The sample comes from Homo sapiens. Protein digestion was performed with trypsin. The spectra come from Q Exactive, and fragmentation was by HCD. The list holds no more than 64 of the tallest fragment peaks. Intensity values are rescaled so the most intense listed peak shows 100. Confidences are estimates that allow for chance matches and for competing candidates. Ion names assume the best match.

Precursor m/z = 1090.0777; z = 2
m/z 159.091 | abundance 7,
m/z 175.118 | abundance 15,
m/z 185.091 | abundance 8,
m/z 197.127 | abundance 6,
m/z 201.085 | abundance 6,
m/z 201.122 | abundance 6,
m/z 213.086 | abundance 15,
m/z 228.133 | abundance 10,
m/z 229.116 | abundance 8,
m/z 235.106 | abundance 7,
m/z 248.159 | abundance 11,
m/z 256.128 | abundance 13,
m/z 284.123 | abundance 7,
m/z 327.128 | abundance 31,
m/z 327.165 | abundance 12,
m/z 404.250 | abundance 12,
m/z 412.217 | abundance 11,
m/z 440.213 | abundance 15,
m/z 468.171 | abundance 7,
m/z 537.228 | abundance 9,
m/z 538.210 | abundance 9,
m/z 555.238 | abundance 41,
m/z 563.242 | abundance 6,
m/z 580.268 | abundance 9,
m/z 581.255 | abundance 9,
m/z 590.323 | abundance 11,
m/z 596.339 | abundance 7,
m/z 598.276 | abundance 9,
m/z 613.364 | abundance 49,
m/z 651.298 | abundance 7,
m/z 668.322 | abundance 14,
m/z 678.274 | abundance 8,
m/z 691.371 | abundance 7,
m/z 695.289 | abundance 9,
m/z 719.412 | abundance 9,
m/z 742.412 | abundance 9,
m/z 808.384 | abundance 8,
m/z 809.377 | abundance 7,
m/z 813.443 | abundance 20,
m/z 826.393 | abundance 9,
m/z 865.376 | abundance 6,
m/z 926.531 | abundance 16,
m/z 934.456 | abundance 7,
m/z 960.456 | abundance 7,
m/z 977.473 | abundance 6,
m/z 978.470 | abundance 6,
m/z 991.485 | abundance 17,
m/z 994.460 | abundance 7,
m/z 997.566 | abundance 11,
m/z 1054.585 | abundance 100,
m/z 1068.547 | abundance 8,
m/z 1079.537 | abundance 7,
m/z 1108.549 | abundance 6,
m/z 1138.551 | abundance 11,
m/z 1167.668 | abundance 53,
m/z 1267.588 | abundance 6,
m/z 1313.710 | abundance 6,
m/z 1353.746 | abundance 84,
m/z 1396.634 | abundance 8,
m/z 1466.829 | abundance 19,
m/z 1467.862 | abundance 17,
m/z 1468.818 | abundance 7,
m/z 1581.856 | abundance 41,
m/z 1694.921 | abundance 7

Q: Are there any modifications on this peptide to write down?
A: No.

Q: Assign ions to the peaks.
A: 159.091 Imm-W, 175.118 y1+, 185.091 int. PD-CO, 201.085 int. AE, 201.122 int. ID-CO, 213.086 int. PD, 228.133 a3+, 229.116 int. ID, 256.128 b3+, 327.128 int. PDN, 440.213 int. PDNI, 468.171 b5-NH3+, 555.238 int. PDNID, 580.268 b6-H2O+, 581.255 b6-NH3+, 596.339 y5-NH3+, 598.276 b6+, 613.364 y5+, 668.322 int. PDNIDI, 742.412 y6+, 808.384 b8-H2O+, 813.443 y7+, 826.393 b8+, 926.531 y8+, 994.460 b9-H2O+, 997.566 y9+, 1054.585 y10+, 1167.668 y11+, 1353.746 y12+, 1466.829 y13+, 1581.856 y14+

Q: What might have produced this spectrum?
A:
#1 GTPDNIDIWIGAIAEPLVER (prob. 99%)

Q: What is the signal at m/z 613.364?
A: m/z 613.364 represents y5+, namely the last 5 residues (PLVER), charge 1+.

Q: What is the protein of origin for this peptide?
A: Lactoperoxidase (LPO, P22079), residues 602 to 621.

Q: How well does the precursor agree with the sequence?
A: The m/z calculates to 1090.0733, so the error is +4.0 ppm.

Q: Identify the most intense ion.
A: The ion at m/z 1054.585 is y10+, corresponding to the last 10 residues (GAIAEPLVER), charge 1+.